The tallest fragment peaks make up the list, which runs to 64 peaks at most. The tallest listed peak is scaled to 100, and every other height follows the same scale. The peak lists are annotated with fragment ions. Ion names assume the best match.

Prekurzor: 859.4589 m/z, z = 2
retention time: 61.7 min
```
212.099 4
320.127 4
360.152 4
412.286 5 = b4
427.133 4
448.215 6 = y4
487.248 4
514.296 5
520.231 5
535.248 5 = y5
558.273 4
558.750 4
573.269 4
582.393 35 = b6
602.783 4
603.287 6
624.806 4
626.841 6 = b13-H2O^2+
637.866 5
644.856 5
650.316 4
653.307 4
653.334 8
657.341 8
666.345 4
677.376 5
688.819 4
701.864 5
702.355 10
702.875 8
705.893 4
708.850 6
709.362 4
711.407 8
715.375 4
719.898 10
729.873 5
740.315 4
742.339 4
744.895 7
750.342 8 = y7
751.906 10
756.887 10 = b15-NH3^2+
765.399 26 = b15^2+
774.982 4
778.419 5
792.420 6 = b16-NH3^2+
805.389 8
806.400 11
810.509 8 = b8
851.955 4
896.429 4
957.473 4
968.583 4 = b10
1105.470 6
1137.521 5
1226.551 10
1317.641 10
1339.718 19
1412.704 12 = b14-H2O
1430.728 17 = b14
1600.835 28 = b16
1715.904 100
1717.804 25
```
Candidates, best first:
1) GKIIGIDLGTTNSC(cam)VAV | confident, 99%
Chemical formula: C73H128N20O25S
Mass error: -2.8 ppm
Intensity explained: 30%
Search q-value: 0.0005
Observed mass: 1716.903 Da
Termini: one end was not made by the enzyme
Order not shown by the fragments: G1-I4, G5-I6, D7-L8, G9-T10, T11-N12

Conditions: The proteins were cleaved with trypsin.